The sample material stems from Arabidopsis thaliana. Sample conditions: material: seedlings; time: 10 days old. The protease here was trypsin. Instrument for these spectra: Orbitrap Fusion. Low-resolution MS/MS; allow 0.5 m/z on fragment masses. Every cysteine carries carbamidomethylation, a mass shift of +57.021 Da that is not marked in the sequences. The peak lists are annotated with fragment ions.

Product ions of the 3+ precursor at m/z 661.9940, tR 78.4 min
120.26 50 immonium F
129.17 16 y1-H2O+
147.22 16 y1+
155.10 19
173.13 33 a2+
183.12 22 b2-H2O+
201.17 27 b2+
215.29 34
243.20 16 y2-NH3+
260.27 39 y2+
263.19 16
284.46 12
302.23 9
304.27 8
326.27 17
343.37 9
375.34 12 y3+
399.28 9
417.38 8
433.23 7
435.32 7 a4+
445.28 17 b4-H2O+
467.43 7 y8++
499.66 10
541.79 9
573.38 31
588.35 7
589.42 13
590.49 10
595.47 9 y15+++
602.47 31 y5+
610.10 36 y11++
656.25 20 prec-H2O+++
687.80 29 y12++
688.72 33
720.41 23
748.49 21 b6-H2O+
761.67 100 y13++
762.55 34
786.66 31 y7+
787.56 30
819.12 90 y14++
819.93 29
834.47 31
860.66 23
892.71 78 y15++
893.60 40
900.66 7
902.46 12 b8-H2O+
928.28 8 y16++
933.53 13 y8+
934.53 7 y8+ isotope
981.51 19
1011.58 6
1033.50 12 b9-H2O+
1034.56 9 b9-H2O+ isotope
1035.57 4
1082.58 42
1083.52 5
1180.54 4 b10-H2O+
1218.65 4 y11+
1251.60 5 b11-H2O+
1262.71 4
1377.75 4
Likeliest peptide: EAFDFRPGMM(ox)AINLDLK (98%)
Modifications: oxidation on M10
Error: +0.4 ppm
Bonds covered: 12 of 16
From protein: S-adenosylmethionine synthase 3 (METK3, Q9SJL8)
Organism: Arabidopsis thaliana
Precursor neutral mass: 1982.960 Da
Stretches of unproven order: P7-M9, A11-I12, N13-L14